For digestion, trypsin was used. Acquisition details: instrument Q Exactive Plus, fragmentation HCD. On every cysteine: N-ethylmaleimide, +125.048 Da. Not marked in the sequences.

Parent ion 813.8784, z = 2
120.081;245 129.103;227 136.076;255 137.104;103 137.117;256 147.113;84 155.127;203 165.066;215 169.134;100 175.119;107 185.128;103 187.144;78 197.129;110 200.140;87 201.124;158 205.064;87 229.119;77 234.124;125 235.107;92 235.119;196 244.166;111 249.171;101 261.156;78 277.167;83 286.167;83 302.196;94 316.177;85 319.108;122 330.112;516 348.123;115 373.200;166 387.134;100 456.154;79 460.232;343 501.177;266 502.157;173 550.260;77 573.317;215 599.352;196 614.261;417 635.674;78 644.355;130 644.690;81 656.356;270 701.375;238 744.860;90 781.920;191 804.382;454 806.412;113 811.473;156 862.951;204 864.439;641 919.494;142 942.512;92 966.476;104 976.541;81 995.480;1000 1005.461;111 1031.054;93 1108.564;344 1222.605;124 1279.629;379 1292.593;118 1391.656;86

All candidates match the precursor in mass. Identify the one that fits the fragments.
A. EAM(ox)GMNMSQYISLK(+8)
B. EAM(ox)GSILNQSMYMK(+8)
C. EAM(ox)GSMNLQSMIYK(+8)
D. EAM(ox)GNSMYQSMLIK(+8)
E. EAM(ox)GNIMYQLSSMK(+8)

Choice E, EAM(ox)GNIMYQLSSMK(+8). b and y ions matched: 4 for A, 5 for B, 4 for C, 5 for D and 12 for E.

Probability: 99%
Matched peaks: 136.076 [immonium Y] | 137.117 [y1-H2O] | 155.127 [y1] | 201.124 [internal LS] | 205.064 [internal M(ox)G] | 286.167 [y2] | 319.108 [internal M(ox)GN] | 330.112 [b3-H2O] | 348.123 [b3] | 373.200 [y3] | 387.134 [b4-H2O] | 460.232 [y4] | 501.177 [b5-H2O] | 502.157 [b5-NH3] | 573.317 [y5] | 614.261 [b6-H2O] | 701.375 [y6] | 864.439 [y7] | 995.480 [y8] | 1108.564 [y9] | 1222.605 [y10] | 1279.629 [y11]